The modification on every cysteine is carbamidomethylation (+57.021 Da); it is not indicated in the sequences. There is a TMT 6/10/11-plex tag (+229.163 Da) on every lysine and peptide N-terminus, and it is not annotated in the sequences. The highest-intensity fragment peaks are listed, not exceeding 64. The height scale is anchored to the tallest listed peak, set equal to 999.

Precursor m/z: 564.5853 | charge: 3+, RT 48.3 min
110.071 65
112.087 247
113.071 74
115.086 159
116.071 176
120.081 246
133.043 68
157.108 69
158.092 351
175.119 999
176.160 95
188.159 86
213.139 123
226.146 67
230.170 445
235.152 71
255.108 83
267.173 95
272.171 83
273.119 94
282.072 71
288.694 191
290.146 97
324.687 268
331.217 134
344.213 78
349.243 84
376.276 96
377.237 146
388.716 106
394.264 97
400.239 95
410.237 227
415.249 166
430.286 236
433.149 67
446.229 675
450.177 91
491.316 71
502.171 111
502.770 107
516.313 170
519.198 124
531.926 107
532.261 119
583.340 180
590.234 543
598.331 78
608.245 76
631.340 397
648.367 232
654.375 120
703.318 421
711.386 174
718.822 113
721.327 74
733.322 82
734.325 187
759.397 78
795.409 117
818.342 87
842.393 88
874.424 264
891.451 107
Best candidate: FRDQDLAS[+79.9663]CDR, almost certain
Mods: phosphorylation on S8
Theoretical neutral mass: 1690.7337 Da
Mass error: +0.2 ppm
Intensity explained: 64%
Bond coverage: 9 of 10
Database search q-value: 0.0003
Protein: Putative RNA-binding protein Luc7-like 2 (LUC7L2, Q9Y383)
Position in protein: 340-350
Organism: Homo sapiens
Residues whose order the peaks leave open: A7-S8
Interpreted peaks:
112.087 → R-NH3 immonium
120.081 → F immonium
133.043 → C(cam) immonium
157.108 → y1-H2O
158.092 → y1-NH3
175.119 → y1
230.170 → cleaved tag
267.173 → b2^2+
273.119 → y2-NH3
290.146 → y2
324.687 → b3^2+
349.243 → a1
377.237 → b1
388.716 → b4^2+
433.149 → y3-NH3
446.229 → b5^2+
450.177 → y3
502.770 → b6^2+
516.313 → b2-NH3
519.198 → y4-H3PO4
531.926 → p-H3PO4^3+
532.261 → p-H3PO4^3+ M+1
590.234 → y5-H3PO4
631.340 → b3-NH3
648.367 → b3
703.318 → y6-H3PO4
759.397 → b4-NH3
818.342 → y7-H3PO4
874.424 → b5-NH3
891.451 → b5

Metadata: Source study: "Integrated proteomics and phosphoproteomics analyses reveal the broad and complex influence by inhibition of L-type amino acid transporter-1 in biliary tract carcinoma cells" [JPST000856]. The analysed material came from Homo sapiens. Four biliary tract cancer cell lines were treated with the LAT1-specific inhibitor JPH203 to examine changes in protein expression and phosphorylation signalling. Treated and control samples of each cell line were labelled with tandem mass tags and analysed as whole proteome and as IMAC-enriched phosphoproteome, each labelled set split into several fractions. The sample: strain: KKU-100; material: biliary tract cancer cells; extract: IMAC phosphopeptide enrichment. Digestion enzyme: trypsin. Data were collected on Q Exactive.